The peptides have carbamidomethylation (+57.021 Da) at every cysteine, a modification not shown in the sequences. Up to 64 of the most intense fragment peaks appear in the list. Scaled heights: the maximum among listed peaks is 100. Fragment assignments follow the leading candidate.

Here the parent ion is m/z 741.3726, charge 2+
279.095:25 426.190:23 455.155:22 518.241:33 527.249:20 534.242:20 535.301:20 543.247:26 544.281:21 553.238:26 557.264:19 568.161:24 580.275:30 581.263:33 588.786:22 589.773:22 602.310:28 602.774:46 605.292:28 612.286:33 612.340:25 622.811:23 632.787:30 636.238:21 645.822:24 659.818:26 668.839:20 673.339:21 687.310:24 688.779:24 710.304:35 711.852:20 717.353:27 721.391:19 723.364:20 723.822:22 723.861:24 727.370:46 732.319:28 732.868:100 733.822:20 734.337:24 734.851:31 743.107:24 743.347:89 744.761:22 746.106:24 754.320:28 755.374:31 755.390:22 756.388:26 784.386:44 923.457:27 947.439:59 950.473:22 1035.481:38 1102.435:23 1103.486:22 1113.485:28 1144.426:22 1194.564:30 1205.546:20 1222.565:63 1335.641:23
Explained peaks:
535.30  y5
755.39  y7
1113.49  y10
557.26  y10²⁺
612.34  b5
727.37  b6
784.39  b7
947.44  b8
1222.57  b11
1335.64  b12
605.29  y11-NH3²⁺
1103.49  b10-H2O
1205.55  b11-NH3
602.77  b11-H2O²⁺
659.82  b12-NH3²⁺
756.39  a7
1194.56  a11
732.87  precursor-NH3²⁺
Leading candidate: RVLNEDGYSSTIK
Confidence in the match: almost certain
Other candidates: n/a
Monoisotopic mass: 1480.7522 Da; Precursor error: -14.5 ppm; Neutral mass: 1480.731 Da

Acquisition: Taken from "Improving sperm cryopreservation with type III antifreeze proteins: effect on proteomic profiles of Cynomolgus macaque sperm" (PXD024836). Sample conditions: organism: Macaca fascicularis; material: sperm. Digest: trypsin. MS instrument: timsTOF Pro.